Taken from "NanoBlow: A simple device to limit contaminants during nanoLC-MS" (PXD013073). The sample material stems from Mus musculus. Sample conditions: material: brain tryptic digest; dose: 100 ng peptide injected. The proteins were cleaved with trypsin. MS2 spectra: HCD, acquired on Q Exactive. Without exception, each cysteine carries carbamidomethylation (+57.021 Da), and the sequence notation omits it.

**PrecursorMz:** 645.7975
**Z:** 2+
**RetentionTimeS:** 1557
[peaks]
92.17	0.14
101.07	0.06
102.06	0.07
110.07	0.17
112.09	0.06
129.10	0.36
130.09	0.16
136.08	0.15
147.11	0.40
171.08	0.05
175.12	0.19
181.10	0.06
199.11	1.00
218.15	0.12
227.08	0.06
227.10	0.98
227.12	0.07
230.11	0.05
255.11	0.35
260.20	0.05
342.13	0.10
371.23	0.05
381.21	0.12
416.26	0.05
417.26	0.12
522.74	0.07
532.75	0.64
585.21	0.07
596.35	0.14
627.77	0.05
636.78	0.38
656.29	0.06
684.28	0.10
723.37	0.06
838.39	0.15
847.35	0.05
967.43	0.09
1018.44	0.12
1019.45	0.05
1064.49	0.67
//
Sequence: PEPEDENVYAK (high)
PTMs: none
Elemental formula: C56H83N13O22
Monoisotopic mass: 1289.5776 Da
Error: +2.2 ppm
Share of listed intensity explained: 68%
Bonds covered: 7 of 10
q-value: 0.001
Protein: NADH dehydrogenase [ubiquinone] 1 beta subcomplex subunit 11, mitochondrial (Ndufb11, O09111)
Organism: Mus musculus
Specificity: one end was not made by the enzyme
Order not fixed by the main ion series: P1-E2, E6-V8
Peak identities:
- y1, 147.11
- y2, 218.15
- y3, 381.21
- y6, 723.37
- y7, 838.39
- y8, 967.43
- y9, 1064.49
- y9 2+, 532.75
- b2, 227.10
- y1-H2O, 129.10
- y1-NH3, 130.09
- a2, 199.11
- internal PED, 342.13
- internal PEDEN, 585.21
- internal PEDENV, 684.28
- immonium E, 102.06
- immonium Y, 136.08